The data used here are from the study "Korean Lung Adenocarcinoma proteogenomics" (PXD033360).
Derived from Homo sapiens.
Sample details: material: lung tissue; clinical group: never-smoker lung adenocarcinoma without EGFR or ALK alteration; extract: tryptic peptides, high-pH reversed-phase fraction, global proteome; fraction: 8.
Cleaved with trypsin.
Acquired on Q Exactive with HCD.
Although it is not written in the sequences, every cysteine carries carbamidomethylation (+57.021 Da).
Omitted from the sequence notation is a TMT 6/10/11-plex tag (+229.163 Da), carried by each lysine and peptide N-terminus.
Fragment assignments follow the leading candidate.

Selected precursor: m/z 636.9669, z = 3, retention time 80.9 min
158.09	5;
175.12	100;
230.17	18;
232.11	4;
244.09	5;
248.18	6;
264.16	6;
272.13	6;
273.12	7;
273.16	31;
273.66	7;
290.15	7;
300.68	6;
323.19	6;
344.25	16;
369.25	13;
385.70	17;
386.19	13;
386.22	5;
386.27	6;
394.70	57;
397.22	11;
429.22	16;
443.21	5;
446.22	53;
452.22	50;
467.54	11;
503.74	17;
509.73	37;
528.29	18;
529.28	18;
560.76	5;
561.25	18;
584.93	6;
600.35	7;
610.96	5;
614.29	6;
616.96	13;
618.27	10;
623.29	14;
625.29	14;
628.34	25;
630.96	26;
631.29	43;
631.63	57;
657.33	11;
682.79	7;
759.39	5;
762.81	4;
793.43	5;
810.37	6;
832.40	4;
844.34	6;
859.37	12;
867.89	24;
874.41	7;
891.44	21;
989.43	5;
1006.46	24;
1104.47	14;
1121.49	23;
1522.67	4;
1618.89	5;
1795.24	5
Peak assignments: 175.12 = y1+, 290.15 = y2+, 273.16 = y4++, 394.70 = y6++, 452.22 = y7++, 509.73 = y8++, 386.27 = b1+, 273.66 = b2++, 323.19 = b3++, 891.44 = b5+, 446.22 = b5++, 1006.46 = b6+, 503.74 = b6++, 1121.49 = b7+, 561.25 = b7++, 618.27 = b8++, 682.79 = b9++, 810.37 = b11++, 867.89 = b12++, 158.09 = y1-NH3+, 272.13 = y2-H2O+, 273.12 = y2-NH3+, 429.22 = y3-NH3+, 264.16 = y4-H2O++, 657.33 = y5-NH3+, 385.70 = y6-H2O++, 386.19 = y6-NH3++, 443.21 = y7-H2O++, 528.29 = b2-H2O+, 529.28 = b2-NH3+, 628.34 = b3-NH3+, 759.39 = b4-NH3+, 874.41 = b5-NH3+, 989.43 = b6-NH3+, 1104.47 = b7-NH3+, 859.37 = b12-NH3++, 630.96 = precursor-H2O+++, 631.29 = precursor-NH3+++, 244.09 = int NE, 230.17 = tag ion, 631.63 = precursor-NH3+++ isotope
Best hit: RCVMDDDNEVRDR [99%]
PTMs: only the fixed ones; Formula: C71[13C]4H126N25[15N]O28S2; Monoisotopic mass: 1907.8781 Da; Matched intensity: 83%; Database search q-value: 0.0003; Residues whose order the peaks leave open: M4-D5, V10-R11